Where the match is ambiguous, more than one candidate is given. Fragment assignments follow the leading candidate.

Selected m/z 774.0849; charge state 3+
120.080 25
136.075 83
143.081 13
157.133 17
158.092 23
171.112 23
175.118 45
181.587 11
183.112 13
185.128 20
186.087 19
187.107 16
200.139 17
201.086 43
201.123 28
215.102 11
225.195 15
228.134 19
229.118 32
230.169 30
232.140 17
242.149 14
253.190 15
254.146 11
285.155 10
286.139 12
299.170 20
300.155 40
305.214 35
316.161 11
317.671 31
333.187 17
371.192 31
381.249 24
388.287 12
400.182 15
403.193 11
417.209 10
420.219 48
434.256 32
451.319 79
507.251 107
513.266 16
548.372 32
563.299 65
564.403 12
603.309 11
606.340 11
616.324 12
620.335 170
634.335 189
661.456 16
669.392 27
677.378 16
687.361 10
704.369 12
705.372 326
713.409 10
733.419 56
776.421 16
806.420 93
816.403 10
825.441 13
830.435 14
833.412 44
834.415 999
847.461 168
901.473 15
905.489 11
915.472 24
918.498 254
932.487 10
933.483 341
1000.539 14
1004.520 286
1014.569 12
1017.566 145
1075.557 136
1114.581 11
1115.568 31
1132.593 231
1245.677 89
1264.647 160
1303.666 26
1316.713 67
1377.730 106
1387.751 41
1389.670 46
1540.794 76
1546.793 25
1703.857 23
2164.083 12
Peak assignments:
m/z 175.118: y_1+ +R
m/z 232.140: y_2+ +G
m/z 333.187: y_3+ +T
m/z 420.219: y_4+ +S
m/z 507.251: y_5+ +S
m/z 620.335: y_6+ +I
m/z 733.419: y_7+ +I
m/z 847.461: y_8+ +N
m/z 918.498: y_9+ +A
m/z 1017.566: y_10+ +V
m/z 1132.593: y_11+ +D
m/z 1245.677: y_12+ +L
m/z 1316.713: y_13+ +A
m/z 1387.751: y_14+ +A
m/z 434.256: b_1+ +[TMTpro]-E
m/z 563.299: b_2+ +E
m/z 634.335: b_3+ +A
m/z 705.372: b_4+ +A
m/z 834.415: b_5+ +E
m/z 933.483: b_6+ +V
m/z 1004.520: b_7+ +A
m/z 1075.557: b_8+ +A
m/z 1303.666: b_10+ +LD
m/z 158.092: y_1-NH3+
m/z 316.161: y_3-NH3+
m/z 403.193: y_4-NH3+
m/z 603.309: y_6-NH3+
m/z 830.435: y_8-NH3+
m/z 901.473: y_9-NH3+
m/z 1000.539: y_10-NH3+
m/z 1114.581: y_11-H2O+
m/z 1115.568: y_11-NH3+
m/z 616.324: b_3-H2O+
m/z 687.361: b_4-H2O+
m/z 816.403: b_5-H2O+
m/z 915.472: b_6-H2O+
m/z 606.340: a_3+
m/z 677.378: a_4+
m/z 806.420: a_5+
m/z 905.489: a_6+
m/z 143.081: int. AA
m/z 157.133: int. AL-CO
m/z 171.112: int. VA
m/z 183.112: int. IS-H2O
m/z 185.128: int. AL
m/z 186.087: int. AN
m/z 187.107: int. DV-CO
m/z 200.139: int. NI-CO
m/z 201.086: int. EA
m/z 201.123: int. IS
m/z 215.102: int. DV
m/z 228.134: int. NI
m/z 229.118: int. EV
m/z 242.149: int. VAA
m/z 285.155: int. VAN
m/z 286.139: int. DVA
m/z 299.170: int. ANI
m/z 300.155: int. AEV
m/z 371.192: int. AAEV
m/z 400.182: int. DVAN
m/z 305.214: intact tag
Suggested sequence: [TMTpro]-EEAAEVAALDVANIISSTGR, probability 99%
Theoretical neutral mass: 2319.2243 Da; Matched intensity: 82%; Bond coverage: 19 of 19; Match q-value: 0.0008; Protein's organism: Mus musculus; Neutral mass: 2319.233 Da; Order taken from the database: none

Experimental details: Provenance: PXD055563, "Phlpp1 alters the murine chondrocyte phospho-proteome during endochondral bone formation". Taxon: Mus musculus. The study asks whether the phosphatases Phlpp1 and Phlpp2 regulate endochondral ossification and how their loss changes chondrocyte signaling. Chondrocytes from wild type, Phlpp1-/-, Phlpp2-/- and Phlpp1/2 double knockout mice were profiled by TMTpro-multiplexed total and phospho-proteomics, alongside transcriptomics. Sample details: material: chondrocytes; extract: total protein (unenriched); fraction: 10. The protease used was trypsin. Instrument of acquisition: Orbitrap Fusion Lumos.